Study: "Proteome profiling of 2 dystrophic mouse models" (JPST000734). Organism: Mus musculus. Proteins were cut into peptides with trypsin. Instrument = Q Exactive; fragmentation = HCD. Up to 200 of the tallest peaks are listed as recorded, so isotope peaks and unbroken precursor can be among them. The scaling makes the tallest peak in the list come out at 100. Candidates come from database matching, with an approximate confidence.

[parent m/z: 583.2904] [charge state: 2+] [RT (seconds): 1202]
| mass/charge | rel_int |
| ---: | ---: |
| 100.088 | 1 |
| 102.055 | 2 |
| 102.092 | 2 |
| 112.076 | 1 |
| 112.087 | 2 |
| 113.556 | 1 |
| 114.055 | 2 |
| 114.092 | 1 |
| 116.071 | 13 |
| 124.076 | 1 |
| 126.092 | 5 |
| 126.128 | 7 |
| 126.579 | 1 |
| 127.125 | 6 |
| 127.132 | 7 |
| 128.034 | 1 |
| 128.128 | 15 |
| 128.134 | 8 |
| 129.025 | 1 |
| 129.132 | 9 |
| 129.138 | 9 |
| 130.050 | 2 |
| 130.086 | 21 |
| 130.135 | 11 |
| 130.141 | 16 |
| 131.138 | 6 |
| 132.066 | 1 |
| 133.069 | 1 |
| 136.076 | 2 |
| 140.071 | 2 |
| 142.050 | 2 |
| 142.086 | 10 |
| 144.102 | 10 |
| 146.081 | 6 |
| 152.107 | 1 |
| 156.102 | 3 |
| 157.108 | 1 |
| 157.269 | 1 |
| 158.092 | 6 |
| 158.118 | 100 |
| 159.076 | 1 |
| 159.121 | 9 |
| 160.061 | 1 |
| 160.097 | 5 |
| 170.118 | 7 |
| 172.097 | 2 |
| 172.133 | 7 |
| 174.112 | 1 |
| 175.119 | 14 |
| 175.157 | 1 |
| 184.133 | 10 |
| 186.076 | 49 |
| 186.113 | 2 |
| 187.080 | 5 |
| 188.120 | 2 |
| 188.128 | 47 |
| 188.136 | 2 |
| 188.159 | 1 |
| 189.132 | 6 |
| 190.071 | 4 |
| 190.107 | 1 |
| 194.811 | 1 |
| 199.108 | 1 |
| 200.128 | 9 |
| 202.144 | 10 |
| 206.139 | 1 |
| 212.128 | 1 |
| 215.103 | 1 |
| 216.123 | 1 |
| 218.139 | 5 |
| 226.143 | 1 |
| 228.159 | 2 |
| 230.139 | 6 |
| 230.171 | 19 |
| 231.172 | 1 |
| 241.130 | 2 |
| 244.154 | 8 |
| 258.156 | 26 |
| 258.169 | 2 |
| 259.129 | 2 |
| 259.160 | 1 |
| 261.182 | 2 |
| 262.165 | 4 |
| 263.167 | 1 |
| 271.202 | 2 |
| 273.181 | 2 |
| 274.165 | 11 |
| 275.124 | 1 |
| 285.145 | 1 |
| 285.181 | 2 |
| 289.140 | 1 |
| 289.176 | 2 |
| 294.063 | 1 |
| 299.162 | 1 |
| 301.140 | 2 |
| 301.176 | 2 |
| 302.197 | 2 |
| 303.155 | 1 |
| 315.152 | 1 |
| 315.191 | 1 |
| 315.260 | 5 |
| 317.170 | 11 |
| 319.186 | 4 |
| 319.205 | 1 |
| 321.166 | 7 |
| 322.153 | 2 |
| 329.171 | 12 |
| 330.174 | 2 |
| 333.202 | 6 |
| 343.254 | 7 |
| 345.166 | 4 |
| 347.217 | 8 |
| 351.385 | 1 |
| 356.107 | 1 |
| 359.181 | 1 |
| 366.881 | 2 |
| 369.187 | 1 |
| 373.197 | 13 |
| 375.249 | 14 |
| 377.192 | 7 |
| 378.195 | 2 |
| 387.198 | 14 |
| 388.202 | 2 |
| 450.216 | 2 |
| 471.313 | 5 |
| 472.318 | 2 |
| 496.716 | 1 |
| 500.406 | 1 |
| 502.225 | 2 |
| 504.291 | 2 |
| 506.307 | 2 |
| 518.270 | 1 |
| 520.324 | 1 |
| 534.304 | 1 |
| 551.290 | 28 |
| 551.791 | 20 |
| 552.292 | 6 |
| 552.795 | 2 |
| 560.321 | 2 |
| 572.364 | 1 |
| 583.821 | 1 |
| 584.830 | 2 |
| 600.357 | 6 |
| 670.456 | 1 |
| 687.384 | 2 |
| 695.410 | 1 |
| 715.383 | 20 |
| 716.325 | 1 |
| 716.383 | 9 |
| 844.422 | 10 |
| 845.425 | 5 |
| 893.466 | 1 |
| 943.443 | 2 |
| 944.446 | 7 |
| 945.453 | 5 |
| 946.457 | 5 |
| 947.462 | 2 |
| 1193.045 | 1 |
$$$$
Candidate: [+229.1629]-LQEDEM[+15.9949]R [90%]
Mods: a TMT 6/10/11-plex tag on the N-terminus and oxidation on M6; Chemical formula: C44[13C]4H81N12[15N]O18S; Theoretical neutral mass: 1164.5648 Da; Intensity explained: 34%; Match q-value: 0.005; From protein: UBX domain-containing protein 1 (Ubxn1, Q922Y1); Precursor neutral mass: 1164.566 Da
Peak identities: 175.119 y1, 322.153 y2, 343.254 b1, 471.313 b2, 600.357 b3, 715.383 b4, 844.422 b5, 157.108 y1-H2O, 158.092 y1-NH3, 258.156 y2-CH4SO, 387.198 y3-CH4SO, 502.225 y4-CH4SO, 315.260 a1, 572.364 a3, 687.384 a4, 551.290 precursor-CH4SO^2+, 102.055 immonium E, 112.087 immonium R-NH3, 230.171 tag ion, 126.128 reporter ion, 127.125 reporter ion, 127.132 reporter ion, 128.128 reporter ion, 128.134 reporter ion, 129.132 reporter ion, 129.138 reporter ion, 130.135 reporter ion, 130.141 reporter ion, 131.138 reporter ion, 231.172 tag ion 13C, 259.160 y2-CH4SO 13C, 388.202 y3-CH4SO 13C, 472.318 b2 13C, 551.791 precursor-CH4SO^2+ 13C, 552.292 precursor-CH4SO^2+ 13C2, 552.795 precursor-CH4SO^2+ 13C3, 716.383 b4 13C, 845.425 b5 13C